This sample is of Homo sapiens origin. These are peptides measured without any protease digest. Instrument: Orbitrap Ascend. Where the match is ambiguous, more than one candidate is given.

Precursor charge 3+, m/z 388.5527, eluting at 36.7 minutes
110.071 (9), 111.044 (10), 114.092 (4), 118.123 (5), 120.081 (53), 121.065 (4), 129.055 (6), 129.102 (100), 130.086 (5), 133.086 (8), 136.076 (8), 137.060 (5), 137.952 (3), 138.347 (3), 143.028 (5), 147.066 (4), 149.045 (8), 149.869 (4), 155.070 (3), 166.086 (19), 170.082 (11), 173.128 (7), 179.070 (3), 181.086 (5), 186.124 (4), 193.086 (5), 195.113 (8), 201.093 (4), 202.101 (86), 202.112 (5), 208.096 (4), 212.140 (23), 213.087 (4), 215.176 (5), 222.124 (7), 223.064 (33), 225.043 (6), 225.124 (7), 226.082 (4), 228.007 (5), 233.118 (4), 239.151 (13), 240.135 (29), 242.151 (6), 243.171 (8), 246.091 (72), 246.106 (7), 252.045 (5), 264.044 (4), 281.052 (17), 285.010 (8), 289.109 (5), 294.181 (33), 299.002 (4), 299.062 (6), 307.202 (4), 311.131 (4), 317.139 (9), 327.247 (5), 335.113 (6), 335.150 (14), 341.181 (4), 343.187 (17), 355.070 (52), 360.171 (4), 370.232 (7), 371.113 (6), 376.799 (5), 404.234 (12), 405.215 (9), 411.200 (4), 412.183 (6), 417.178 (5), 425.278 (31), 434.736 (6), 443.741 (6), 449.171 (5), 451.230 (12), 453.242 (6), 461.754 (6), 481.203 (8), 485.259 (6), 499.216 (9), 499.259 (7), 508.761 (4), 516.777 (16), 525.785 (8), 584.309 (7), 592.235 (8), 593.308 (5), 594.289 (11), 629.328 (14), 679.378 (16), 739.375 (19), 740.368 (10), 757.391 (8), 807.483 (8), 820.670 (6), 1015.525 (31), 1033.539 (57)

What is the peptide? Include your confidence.
- IQDKGSIQKF	secure, 99%

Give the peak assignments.
166.086 = y1; 294.181 = y2; 679.378 = y6; 807.483 = y7; 404.234 = y7^2+; 461.754 = y8^2+; 525.785 = y9^2+; 242.151 = b2; 629.328 = b6; 405.215 = y3-NH3; 453.242 = y8-NH3^2+; 1033.539 = y9-NH3; 516.777 = y9-H2O^2+; 225.124 = b2-NH3; 120.081 = imm F

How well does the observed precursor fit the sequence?
m/z (calc) = 388.5522; error = +1.4 ppm.

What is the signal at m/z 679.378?
The signal at m/z 679.378 is annotated y6: the last 6 residues (GSIQKF), charge 1+.

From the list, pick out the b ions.
b2 and b6.